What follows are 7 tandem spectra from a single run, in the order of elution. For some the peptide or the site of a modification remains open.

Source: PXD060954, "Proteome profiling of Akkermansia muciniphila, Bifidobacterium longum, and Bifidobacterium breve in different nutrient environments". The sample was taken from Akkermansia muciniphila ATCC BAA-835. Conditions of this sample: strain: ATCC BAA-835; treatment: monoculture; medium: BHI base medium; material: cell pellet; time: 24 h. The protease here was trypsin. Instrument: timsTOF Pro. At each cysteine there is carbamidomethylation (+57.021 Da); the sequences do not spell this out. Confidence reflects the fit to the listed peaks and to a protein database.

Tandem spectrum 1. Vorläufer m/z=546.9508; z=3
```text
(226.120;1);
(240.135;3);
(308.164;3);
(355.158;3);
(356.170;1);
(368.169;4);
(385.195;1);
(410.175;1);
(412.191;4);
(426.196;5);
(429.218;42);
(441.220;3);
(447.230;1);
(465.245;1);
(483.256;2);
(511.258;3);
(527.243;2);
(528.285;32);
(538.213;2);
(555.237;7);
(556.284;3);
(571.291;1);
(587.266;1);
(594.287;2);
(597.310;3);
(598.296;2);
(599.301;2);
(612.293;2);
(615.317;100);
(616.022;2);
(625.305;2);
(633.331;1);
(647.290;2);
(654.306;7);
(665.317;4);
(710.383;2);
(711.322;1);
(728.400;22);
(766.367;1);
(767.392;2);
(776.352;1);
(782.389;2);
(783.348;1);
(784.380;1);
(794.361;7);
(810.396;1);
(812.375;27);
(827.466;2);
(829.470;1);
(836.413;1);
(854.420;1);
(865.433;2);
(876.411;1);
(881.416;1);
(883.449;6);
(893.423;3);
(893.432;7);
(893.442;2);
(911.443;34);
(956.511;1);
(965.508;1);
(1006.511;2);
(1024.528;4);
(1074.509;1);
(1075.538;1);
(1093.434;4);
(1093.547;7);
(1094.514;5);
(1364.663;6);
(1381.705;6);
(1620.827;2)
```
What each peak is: y5 at 429.218, y6 at 528.285, y7 at 615.317, y7++ at 308.164, y8 at 728.400, y9 at 827.466, y10 at 956.511, y14 at 1381.705, b4 at 483.256, b5 at 612.293, b7 at 812.375, b8 at 911.443, b9 at 1024.528, b10++ at 556.284, y5-NH3 at 412.191, y6-NH3 at 511.258, y7-H2O at 597.310, y7-NH3 at 598.296, y8-H2O at 710.383, y14-NH3 at 1364.663, b2-H2O at 240.135, b4-H2O at 465.245, b5-H2O at 594.287, b6-H2O at 665.317, b7-H2O at 794.361, b8-H2O at 893.432, b9-H2O at 1006.511, b10-H2O at 1093.547, a7 at 784.380, a8 at 883.449, int. PQ at 226.120, int. PQE at 355.158, int. PQEA at 426.196, int. PQEAE at 555.237, int. PQEAEV at 654.306
Hits:
  EKPQEAEVISVGT[Dehydrated]GGR [0.85]
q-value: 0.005
Source protein: Co-chaperonin GroES (groES, B2UKV7)
Location: 34-49
Species: Akkermansia muciniphila
Precursor neutral mass: 1637.831 Da

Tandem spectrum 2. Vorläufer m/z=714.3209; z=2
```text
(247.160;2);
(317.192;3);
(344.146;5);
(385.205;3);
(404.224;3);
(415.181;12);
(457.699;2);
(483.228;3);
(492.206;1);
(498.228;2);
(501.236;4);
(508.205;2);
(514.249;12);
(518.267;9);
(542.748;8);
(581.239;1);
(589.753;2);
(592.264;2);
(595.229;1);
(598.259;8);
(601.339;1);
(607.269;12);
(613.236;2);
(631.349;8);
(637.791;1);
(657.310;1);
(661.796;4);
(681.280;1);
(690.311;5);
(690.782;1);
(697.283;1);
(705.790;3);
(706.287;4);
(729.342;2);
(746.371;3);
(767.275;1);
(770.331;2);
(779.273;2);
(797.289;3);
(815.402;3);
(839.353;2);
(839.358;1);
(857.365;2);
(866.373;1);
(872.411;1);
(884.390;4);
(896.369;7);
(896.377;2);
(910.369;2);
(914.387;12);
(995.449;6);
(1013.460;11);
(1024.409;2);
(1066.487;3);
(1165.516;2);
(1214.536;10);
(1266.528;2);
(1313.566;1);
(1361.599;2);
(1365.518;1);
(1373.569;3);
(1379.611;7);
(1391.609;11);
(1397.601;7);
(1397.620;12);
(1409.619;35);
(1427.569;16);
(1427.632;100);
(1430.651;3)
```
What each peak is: y3 at 317.192, y4 at 404.224, y5 at 518.267, y6 at 631.349, y7 at 770.331, y8 at 857.365, y9 at 914.387, y9++ at 457.699, y10 at 1013.460, y11++ at 542.748, y12++ at 607.269, b3 at 344.146, b4 at 415.181, b5 at 514.249, b8 at 797.289, b9 at 910.369, b10 at 1024.409, y5-NH3 at 501.236, y8-H2O at 839.358, y9-H2O at 896.377, y10-H2O at 995.449, y10-H2O++ at 498.228, y11-H2O at 1066.487, y12-H2O++ at 598.259, b8-H2O at 779.273, p at 1427.632
Hits:
  DVEAVGSDINSAAR + an aluminium ion in place of three protons (+23.958 Da) (site open) [0.90]
Source protein: Entericidin EcnAB (Amuc_0580, B2UPE0)
Location: 28-41
Species: Akkermansia muciniphila
Precursor neutral mass: 1426.627 Da

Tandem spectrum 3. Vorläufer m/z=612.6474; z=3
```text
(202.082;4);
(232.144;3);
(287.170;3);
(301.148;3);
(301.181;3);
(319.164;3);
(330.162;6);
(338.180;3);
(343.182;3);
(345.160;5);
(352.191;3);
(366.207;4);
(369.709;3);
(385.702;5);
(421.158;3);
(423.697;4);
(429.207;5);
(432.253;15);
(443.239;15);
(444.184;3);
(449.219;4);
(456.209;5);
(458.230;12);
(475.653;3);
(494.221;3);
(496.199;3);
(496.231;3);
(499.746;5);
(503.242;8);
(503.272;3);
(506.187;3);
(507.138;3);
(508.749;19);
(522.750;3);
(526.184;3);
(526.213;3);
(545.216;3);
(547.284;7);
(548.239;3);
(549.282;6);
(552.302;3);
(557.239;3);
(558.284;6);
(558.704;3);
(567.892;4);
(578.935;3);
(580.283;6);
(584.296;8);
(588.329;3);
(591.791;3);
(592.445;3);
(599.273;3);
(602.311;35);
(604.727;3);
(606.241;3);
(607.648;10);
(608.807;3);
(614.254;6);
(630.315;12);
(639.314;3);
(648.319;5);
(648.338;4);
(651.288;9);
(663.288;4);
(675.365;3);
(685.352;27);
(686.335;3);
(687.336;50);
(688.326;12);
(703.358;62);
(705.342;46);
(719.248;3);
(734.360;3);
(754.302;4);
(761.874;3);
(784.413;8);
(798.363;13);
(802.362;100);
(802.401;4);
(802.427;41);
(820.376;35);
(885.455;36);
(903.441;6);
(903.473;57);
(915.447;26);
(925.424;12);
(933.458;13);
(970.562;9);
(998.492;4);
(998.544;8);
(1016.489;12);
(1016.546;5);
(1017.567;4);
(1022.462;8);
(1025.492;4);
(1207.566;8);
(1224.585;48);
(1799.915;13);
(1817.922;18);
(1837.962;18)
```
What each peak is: y2 at 232.144, y4 at 432.253, y5 at 547.284, y6 at 648.338, y7 at 705.342, y8 at 820.376, y9 at 933.458, b3 at 287.170, b5 at 503.242, b6 at 602.311, b7 at 703.358, b7++ at 352.191, b8 at 802.427, b9 at 903.473, b10 at 1016.546, y6-H2O at 630.315, y7-H2O at 687.336, y7-NH3 at 688.326, y8-H2O at 802.362, y9-H2O at 915.447, y9-H2O++ at 458.230, y10-H2O at 1016.489, y10-H2O++ at 508.749, y11-H2O++ at 558.284, y12-H2O++ at 608.807, b6-H2O at 584.296, b7-H2O at 685.352, b7-NH3 at 686.335, b7-H2O++ at 343.182, b8-H2O at 784.413, b9-H2O at 885.455, b9-H2O++ at 443.239, b10-H2O at 998.544, a7 at 675.365, int. TLN[Deamidated] at 330.162
Hits:
  KGTESVTVTLN[Deamidated]GTDISGR [0.40]
Precursor neutral mass: 1834.920 Da

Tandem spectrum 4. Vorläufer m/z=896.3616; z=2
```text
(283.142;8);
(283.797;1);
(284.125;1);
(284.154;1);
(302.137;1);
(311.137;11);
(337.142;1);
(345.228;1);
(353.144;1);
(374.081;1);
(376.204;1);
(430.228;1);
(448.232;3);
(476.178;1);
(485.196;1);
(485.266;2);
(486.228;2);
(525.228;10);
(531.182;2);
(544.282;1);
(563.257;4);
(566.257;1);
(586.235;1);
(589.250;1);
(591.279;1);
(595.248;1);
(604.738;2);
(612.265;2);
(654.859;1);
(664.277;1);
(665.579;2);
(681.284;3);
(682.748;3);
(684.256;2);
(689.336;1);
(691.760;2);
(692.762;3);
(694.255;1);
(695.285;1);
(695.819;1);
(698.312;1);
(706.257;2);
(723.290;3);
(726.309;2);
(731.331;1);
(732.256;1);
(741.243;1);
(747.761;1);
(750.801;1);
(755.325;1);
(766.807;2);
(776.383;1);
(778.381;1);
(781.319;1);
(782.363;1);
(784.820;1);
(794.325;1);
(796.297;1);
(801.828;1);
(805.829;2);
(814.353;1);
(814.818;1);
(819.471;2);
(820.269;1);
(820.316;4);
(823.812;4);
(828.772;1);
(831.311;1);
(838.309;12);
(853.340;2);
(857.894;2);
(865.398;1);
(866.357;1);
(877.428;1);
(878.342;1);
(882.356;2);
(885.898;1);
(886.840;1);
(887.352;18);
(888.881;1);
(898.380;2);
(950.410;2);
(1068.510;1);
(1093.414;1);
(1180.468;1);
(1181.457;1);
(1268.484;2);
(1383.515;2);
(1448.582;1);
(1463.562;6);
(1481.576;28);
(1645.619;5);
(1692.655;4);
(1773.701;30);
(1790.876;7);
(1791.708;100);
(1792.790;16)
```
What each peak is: y3 at 448.232, y4 at 563.257, y5 at 723.290, y6 at 820.316, y8 at 1093.414, y9 at 1180.468, y11++ at 691.760, y12 at 1481.576, b2 at 311.137, b4 at 525.228, b5 at 612.265, y5-NH3 at 706.257, y11-H2O++ at 682.748, y12-H2O at 1463.562, b6-H2O at 681.284, a2 at 283.142, p-H2O++ at 887.352, p at 1791.708
Hits:
  FYVDSSCID[Dehydrated]CDLCR [0.45]
  FYVDSS[Dehydrated]CIDCDLCR [0.40]
These differ only in where the modification sits.
Source protein: Putative ferredoxin (Amuc_1922, B2UNL9)
Location: 16-29
Species: Akkermansia muciniphila
Precursor neutral mass: 1790.709 Da

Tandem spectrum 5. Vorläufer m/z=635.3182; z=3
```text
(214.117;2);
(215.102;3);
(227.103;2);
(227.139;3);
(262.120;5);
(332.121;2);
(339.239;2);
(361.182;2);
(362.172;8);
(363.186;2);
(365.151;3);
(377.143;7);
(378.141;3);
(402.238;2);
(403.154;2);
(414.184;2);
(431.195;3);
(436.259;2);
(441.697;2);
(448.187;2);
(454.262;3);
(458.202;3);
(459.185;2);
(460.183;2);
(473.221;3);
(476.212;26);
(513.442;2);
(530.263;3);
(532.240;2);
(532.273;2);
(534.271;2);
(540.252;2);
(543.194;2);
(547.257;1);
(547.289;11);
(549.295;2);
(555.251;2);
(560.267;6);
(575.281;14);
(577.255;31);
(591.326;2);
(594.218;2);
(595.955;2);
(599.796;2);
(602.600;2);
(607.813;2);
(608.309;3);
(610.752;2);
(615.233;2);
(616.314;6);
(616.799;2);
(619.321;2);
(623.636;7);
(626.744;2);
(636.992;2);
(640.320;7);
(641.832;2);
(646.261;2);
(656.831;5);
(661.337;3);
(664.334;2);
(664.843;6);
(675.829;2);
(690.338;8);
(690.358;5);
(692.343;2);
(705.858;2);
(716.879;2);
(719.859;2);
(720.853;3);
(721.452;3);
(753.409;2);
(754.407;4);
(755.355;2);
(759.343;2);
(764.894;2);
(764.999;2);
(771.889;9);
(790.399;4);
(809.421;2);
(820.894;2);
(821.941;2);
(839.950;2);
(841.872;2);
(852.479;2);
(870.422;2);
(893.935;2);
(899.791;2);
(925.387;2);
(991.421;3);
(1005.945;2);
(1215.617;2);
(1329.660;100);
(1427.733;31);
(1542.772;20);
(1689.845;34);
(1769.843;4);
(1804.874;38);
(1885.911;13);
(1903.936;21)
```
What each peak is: y3 at 361.182, y5 at 577.255, y6 at 690.338, y9 at 991.421, y10++ at 560.267, y11++ at 616.799, y12 at 1329.660, y14 at 1542.772, y14++ at 771.889, y15 at 1689.845, y16 at 1804.874, b2 at 215.102, b3 at 362.172, b4 at 476.212, b5 at 575.281, b11++ at 607.813, y12-NH3++ at 656.831, y16-H2O++ at 893.935, b4-H2O at 458.202, b4-NH3 at 459.185, b10-H2O++ at 534.271, b13-H2O++ at 705.858, b15-H2O++ at 820.894, a5 at 547.289, p at 1903.936, int. NV at 214.117, int. FN at 262.120, int. PLK at 339.239, int. DFN at 377.143, int. PLKD at 454.262
Hits:
  VDFNVPLKDGEITN[Deamidated]DAR [0.90]
Source protein: Phosphoglycerate kinase (pgk, B2UKW8)
Location: 20-36
Species: Akkermansia muciniphila
Precursor neutral mass: 1902.933 Da

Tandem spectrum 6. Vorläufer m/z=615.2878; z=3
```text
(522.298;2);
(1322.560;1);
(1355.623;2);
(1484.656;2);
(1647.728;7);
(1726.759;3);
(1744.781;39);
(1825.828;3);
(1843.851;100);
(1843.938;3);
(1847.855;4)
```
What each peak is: y4 at 522.298, y12 at 1355.623, y13 at 1484.656, y14 at 1647.728, y15 at 1744.781, b12 at 1322.560, y15-H2O at 1726.759, p at 1843.851
Hits:
  VPYEIVEAPNGDAYIR and a calcium ion in place of two protons (+37.947 Da), position not fixed by the fragments [0.40]
Precursor neutral mass: 1842.842 Da

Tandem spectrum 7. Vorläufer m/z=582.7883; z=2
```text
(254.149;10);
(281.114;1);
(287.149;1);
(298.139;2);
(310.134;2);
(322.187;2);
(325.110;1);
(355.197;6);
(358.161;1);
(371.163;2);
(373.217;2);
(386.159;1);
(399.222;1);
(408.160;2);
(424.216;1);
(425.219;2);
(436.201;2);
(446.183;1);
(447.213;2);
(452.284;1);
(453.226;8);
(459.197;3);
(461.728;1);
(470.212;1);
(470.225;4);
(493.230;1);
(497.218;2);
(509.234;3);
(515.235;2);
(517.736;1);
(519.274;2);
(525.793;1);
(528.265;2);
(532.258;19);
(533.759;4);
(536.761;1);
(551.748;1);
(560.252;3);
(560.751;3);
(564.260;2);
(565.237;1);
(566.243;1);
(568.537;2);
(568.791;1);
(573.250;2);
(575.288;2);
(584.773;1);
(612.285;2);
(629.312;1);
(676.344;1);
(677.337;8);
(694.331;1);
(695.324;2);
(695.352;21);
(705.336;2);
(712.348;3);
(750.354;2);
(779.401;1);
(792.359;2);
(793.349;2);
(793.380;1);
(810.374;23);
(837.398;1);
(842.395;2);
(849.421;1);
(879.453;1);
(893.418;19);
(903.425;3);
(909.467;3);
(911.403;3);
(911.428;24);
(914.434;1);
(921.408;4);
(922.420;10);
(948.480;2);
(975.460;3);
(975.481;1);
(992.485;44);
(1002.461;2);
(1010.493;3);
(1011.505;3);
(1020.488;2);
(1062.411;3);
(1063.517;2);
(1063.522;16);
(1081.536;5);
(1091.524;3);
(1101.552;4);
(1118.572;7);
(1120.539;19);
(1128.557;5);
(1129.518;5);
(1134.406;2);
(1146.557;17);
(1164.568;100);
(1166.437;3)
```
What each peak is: y2 at 322.187, y3 at 453.226, y5 at 695.352, y6 at 810.374, y7 at 893.418, y7++ at 447.213, y8 at 992.485, y9 at 1063.522, y9++ at 532.258, b4 at 355.197, b5 at 470.225, b7 at 712.348, y3-NH3 at 436.201, y4-H2O at 564.260, y4-NH3 at 565.237, y5-H2O at 677.337, y6-H2O at 792.359, y6-NH3 at 793.349, y8-NH3 at 975.460, b3-H2O at 254.149, b7-H2O at 694.331, p at 1164.568, int. VT[Dehydrated]D at 298.139, int. DIE at 358.161, int. EMF at 408.160
Hits:
  TAVT[Dehydrated]DIEMFR [0.65]
  T[Dehydrated]AVTDIEMFR [0.15]
These differ only in where the modification sits.
Precursor neutral mass: 1163.562 Da